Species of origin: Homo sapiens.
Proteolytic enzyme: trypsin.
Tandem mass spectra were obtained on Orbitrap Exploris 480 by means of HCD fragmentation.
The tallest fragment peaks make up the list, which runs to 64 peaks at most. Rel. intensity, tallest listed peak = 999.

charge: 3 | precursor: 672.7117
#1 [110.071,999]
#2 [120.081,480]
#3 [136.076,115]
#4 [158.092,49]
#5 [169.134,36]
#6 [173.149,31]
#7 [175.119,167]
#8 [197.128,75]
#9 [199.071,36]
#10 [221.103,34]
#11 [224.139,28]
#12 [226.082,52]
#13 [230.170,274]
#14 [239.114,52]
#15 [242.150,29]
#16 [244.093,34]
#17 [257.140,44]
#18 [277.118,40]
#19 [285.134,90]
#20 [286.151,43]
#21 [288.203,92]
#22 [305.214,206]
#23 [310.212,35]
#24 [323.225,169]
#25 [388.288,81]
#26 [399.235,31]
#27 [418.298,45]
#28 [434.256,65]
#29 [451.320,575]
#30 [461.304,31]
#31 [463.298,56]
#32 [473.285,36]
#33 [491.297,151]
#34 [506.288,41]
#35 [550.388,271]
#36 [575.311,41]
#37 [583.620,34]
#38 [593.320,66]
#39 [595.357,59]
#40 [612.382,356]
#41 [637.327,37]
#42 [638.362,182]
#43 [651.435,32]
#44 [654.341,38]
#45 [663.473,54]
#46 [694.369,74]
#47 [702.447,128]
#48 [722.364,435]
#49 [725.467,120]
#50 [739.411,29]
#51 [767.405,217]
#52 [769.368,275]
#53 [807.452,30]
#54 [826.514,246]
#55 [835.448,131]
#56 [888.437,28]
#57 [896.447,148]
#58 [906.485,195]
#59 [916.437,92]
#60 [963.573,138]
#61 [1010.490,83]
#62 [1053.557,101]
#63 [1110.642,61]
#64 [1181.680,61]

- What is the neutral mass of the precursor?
  2015.113 Da; that is (m/z − 1.00728) times 3.

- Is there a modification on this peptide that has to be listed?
  Yes; a TMTpro tag on the N-terminus.

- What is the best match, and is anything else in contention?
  {"[TMTpro]-GGSSEIAFHTIPVIQR": "99%"}

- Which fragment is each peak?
  110.071 is imm. H; 120.081 is imm. F; 722.364 is b5; 612.382 is y5; 826.514 is y7; 305.214 is whole tag; 906.485 is b7; 175.119 is y1; 963.573 is y8; 835.448 is b6; 725.467 is y6; 1053.557 is b8; 285.134 is int(FH); 197.128 is int(PV); 694.369 is a5; 593.320 is b4; 1181.680 is y10; 1110.642 is y9; 595.357 is y5-NH3; 239.114 is int(HT); 158.092 is y1-NH3; 257.140 is int(FH-CO); 286.151 is y2-NH3; 575.311 is b4-H2O; 506.288 is b3; 637.327 is b10-H2O 2+; 473.285 is y8-H2O 2+; 169.134 is int(PV-CO); 310.212 is int(IPV); 221.103 is int(HT-H2O); 399.235 is y3-NH3; 807.452 is a6; 242.150 is int(IQ)